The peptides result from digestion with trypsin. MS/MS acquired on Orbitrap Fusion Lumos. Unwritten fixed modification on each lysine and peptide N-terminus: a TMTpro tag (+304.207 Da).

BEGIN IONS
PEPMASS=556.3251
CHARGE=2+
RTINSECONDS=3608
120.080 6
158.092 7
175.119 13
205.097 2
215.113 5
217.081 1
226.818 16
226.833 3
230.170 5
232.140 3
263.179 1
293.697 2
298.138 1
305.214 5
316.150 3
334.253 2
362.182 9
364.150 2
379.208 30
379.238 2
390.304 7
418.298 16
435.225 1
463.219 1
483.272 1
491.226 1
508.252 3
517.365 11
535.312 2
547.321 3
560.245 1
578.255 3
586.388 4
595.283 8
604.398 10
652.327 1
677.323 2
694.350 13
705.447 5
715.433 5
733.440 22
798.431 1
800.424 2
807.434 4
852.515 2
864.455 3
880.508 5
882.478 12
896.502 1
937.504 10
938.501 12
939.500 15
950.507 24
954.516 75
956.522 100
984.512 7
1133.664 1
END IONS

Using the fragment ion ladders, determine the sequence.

Precursor m/z 556.3251, charge 2+, neutral mass 1110.636 Da.

The y series goes from the C-terminus, and its starting value is water plus a proton (19.018):
y1 175.119: +156.101 = R
y2 232.140: +57.021 = G
y3 379.208: +147.068 = F
y4 508.252: +129.044 = E
y5 595.283: +87.031 = S
y6 694.350: +99.067 = V
Delta mass, final y ion to intact peptide (MH+): 417.29 = L/I with the terminal +304.21

b-ion ladder, read starting at the N-terminus, from a single proton (1.007):
b1 418.298: +417.291 = L/I with the terminal +304.21
b2 517.365: +99.067 = V
b3 604.398: +87.033 = S
b4 733.440: +129.042 = E
b5 880.508: +147.068 = F
Subtracting water and the last b ion from MH+: 213.12 = perhaps G + R, or N + V (order unknown)

IVSEFGR matches; calculated mass 1110.636 Da. The mass differences alone cannot distinguish L from I.

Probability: 0.99
Peak annotations:
175.119	y1
232.140	y2
379.208	y3
508.252	y4
595.283	y5
694.350	y6
418.298	b1
517.365	b2
604.398	b3
733.440	b4
880.508	b5
158.092	y1-NH3
215.113	y2-NH3
362.182	y3-NH3
491.226	y4-NH3
578.255	y5-NH3
677.323	y6-NH3
586.388	b3-H2O
715.433	b4-H2O
390.304	a1
705.447	a4
852.515	a5
547.321	p-H2O^2
298.138	int VSE-H2O
316.150	int VSE
364.150	int SEF
463.219	int VSEF
120.080	imm. F
305.214	intact tag